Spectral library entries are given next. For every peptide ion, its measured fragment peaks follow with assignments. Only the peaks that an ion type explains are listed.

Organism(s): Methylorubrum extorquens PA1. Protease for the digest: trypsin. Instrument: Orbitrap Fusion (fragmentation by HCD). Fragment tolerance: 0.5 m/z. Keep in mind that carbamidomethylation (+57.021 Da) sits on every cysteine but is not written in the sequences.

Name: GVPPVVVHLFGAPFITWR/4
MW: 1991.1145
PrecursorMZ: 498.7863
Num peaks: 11
129.2 747 a2
175.2 157 y1
361.1 234 y2
393.2 154 b8²⁺
410.3 376 y6²⁺
422.2 199 a5
462.2 999 y3
474.4 228 y8²⁺
575.3 305 y4
819.5 210 y6
1094.6 158 y9
Confidence: 99%

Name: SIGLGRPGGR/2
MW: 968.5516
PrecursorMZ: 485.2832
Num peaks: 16
173.1 999 a2
175.2 257 y1
201.2 254 b2
258.0 311 b3
272.0 260 y5²⁺ or y3-NH3
343.3 193 a4
385.3 263 y8²⁺
386.2 425 y4
476.2 123 precursor-H2O²⁺
582.4 378 y6-NH3
584.4 172 b6
599.4 81 y6
752.5 752 y8-NH3
753.4 381 y8-NH3 M+1
769.5 102 y8
795.5 86 b9
Confidence: 99%

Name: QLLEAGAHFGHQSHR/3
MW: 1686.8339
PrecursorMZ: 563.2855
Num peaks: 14
175.3 54 y1
214.3 114 a2
242.1 51 b2
338.2 37 b3-NH3
503.3 155 y8²⁺
557.5 999 precursor-H2O³⁺
567.3 101 y10²⁺
602.9 430 y11²⁺
658.5 143 y12-H2O²⁺
667.3 223 y12²⁺
721.4 162 y6
724.1 481 y13²⁺
780.6 51 y14²⁺
868.5 46 y7
Confidence: 99%

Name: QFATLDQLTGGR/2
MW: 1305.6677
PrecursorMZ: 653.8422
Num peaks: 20
248.2 244 a2
258.1 103 b2-H2O
272.1 49 y3-NH3
289.2 84 y3
330.2 75 b3-NH3
347.1 127 b3
390.2 204 y4
431.1 69 b4-NH3
503.4 206 y5
631.4 258 y6
632.3 107 y6 M+1
645.0 999 precursor-H2O²⁺
658.5 53 b6-H2O
746.4 392 y7
747.5 91 y7 M+1
859.6 179 y8
860.7 108 y8 M+1
960.6 185 y9
1031.6 265 y10
1032.8 97 y10 M+1
Confidence: 99%